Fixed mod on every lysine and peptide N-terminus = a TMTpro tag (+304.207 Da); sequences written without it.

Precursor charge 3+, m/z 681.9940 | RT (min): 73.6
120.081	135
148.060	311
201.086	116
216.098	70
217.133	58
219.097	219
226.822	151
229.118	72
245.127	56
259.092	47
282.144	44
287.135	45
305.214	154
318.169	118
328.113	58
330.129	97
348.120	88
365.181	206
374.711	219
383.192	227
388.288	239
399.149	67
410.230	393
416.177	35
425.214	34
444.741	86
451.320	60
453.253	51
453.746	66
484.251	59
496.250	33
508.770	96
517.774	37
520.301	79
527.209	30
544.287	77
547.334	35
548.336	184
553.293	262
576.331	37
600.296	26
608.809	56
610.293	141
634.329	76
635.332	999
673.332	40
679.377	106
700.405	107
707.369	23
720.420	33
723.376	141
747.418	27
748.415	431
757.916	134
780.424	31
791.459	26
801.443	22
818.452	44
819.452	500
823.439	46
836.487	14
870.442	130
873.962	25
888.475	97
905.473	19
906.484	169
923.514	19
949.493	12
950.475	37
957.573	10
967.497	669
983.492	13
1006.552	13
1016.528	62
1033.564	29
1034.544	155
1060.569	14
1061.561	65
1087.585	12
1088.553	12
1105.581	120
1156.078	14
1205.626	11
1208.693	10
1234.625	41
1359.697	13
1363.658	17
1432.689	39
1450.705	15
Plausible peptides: {"SQDLASQAEESFVEAE": "99%"}
Molecular formula: C80[13C]7H135N19[15N]2O35; Precursor error: -0.2 ppm; Bonds covered: 12 of 15; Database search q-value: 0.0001; Measured neutral mass: 2042.960 Da; Residues whose order the peaks leave open: S1-Q2, F12-E14
Peaks accounted for: 120.081 imm. F; 148.060 y1; 201.086 y2-H2O; 219.097 y2; 287.135 int(ASQ); 305.214 whole tag; 330.129 y3-H2O; 416.177 int(SQAE); 520.301 b2; 635.332 b3; 720.420 a4; 748.415 b4; 791.459 a5; 801.443 b5-H2O; 819.452 b5; 888.475 b6-H2O; 906.484 b6; 1006.552 a7; 1016.528 b7-H2O; 1034.544 b7; 1088.553 b8-NH3; 1105.581 b8; 1234.625 b9; 1363.658 b10; 1432.689 b11-H2O; 1450.705 b11

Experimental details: Digestion was done with trypsin. MS/MS acquired on Orbitrap Fusion Lumos.